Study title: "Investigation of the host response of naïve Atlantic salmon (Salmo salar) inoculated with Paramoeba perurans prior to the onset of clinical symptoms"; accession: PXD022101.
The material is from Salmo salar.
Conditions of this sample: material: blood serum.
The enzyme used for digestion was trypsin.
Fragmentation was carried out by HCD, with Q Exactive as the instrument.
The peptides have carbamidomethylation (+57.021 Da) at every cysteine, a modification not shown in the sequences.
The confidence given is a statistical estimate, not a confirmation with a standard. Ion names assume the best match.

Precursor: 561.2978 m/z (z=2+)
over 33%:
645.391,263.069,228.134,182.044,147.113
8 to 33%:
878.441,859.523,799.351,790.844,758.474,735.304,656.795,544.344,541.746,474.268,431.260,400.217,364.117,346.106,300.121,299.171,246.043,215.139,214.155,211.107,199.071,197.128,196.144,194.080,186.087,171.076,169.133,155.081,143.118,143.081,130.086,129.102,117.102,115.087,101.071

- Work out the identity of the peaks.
  m/z 147.113: y1
m/z 431.260: y4
m/z 544.344: y5
m/z 645.391: y6
m/z 758.474: y7
m/z 859.523: y8
m/z 263.069: b2
m/z 364.117: b3
m/z 129.102: y1-H2O
m/z 130.086: y1-NH3
m/z 199.071: b2-CH4SO
m/z 300.121: b3-CH4SO
m/z 346.106: b3-H2O
m/z 299.171: int(LNA)
m/z 400.217: int(TLNA)

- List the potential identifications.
  DM(ox)TITLNAVK
Certainty: high